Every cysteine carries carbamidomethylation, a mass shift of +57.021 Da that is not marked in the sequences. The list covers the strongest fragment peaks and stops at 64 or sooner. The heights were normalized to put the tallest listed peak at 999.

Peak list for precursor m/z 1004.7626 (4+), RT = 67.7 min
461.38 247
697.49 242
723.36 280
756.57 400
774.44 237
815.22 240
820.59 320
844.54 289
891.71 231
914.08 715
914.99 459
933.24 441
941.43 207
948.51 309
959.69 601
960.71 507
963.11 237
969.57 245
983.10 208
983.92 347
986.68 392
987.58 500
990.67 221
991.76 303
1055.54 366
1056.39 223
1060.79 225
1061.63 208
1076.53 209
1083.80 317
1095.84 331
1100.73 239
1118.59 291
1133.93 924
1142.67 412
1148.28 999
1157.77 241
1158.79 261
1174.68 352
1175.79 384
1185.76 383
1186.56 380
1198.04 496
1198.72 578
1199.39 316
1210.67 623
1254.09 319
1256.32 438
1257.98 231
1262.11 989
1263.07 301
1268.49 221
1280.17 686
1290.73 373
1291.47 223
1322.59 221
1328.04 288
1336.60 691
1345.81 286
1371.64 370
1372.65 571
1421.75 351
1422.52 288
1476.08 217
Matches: {"VIGVGGGGN[Deamidated]NAVNRMIENEVQGVEYIAVNTDAQALNLSK as its M+1 isotope": "25%", "VIGVGGGGNN[Deamidated]AVNRMIENEVQGVEYIAVNTDAQALNLSK as its M+1 isotope": "25%", "anything else": "50%"}
Measured neutral mass: 4015.021 Da (M+1 peak)
Fragment ions under the best match:
461.38 y4
820.59 b17^2
844.54 y8
941.43 y9-18
959.69 y9
991.76 b20^2
1055.54 b21^2
1060.79 y10
1133.93 b23^2
1174.68 y11
1198.04 b24^2
1268.49 y37^3
1336.60 b26^2
1371.64 b27^2

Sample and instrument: Taxonomy: Bacillus subtilis subsp. subtilis str. 168. Sample conditions: strain: 168 trp+; material: cells (intracellular proteins); extract: Lys-C digest; method: LTQ Orbitrap Elite, CID. The fragments were produced by CID. MS2 resolution: low (0.5 m/z tolerance).